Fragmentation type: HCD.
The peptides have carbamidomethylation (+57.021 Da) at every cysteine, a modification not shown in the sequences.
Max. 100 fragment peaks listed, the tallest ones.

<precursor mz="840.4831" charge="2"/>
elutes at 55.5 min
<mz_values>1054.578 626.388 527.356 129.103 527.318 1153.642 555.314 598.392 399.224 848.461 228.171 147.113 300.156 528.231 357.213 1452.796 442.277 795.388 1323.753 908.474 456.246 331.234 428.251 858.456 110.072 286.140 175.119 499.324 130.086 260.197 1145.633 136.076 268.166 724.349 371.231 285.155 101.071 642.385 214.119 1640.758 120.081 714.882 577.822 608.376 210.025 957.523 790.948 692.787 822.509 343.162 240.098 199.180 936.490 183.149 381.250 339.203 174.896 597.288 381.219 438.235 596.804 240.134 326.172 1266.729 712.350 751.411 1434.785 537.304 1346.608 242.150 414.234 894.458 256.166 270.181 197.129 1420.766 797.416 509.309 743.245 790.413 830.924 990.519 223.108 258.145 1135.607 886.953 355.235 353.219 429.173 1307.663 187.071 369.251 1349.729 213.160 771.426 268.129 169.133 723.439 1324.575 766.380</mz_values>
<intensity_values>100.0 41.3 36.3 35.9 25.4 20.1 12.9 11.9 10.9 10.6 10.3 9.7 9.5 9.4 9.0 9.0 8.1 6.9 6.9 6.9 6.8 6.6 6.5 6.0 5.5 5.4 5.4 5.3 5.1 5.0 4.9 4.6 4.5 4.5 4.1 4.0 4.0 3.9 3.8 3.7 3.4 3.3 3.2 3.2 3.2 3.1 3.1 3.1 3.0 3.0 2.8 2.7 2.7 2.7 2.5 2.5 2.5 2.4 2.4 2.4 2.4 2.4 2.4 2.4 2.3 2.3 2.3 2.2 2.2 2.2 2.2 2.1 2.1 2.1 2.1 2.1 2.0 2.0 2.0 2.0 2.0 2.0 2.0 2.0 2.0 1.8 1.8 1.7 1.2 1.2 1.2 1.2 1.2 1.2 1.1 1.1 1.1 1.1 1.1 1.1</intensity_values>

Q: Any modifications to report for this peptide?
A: Negative.

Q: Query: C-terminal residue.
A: K = lysine.

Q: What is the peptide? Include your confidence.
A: VKEGLVPVSEDPVAIK
How sure: 99%

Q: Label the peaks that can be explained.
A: 1054.58 [y10+], 626.39 [b6+], 527.36 [y5+], 129.10 [y1-H2O+], 527.32 [b5+], 1153.64 [y11+], 598.39 [a6+], 399.22 [internal EGLV], 228.17 [b2+], 147.11 [y1+], 300.16 [internal EGL], 528.23 [internal PVSED], 357.21 [b3+], 1452.80 [y14+], 1323.75 [y13+], 331.23 [y3+], 428.25 [internal KEGL], 858.46 [y8+], 499.32 [a5+], 130.09 [y1-NH3+], 260.20 [y2+], 268.17 [internal PVA], 642.39 [y6+], 608.38 [b6-H2O+], 957.52 [y9+], 790.95 [y15++], 822.51 [b8+], 381.25 [internal PVAI], 339.20 [b3-H2O+], 240.13 [internal KE-H2O], 1266.73 [y12+], 1434.79 [y14-H2O+], 414.23 [b4+], 270.18 [internal GLV], 197.13 [internal VP], 1420.77 [b14+], 509.31 [b5-H2O+], 258.15 [internal KE], 1135.61 [b11-H2O+], 187.07 [internal EG], 1349.73 [b13+], 213.16 [internal LV], 771.43 [y7+], 169.13 [internal VP-CO], 723.44 [b7+]

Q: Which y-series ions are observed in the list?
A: y1, y2, y3, y5, y6, y7, y8, y9, y10, y11, y12, y13, y14 and y15.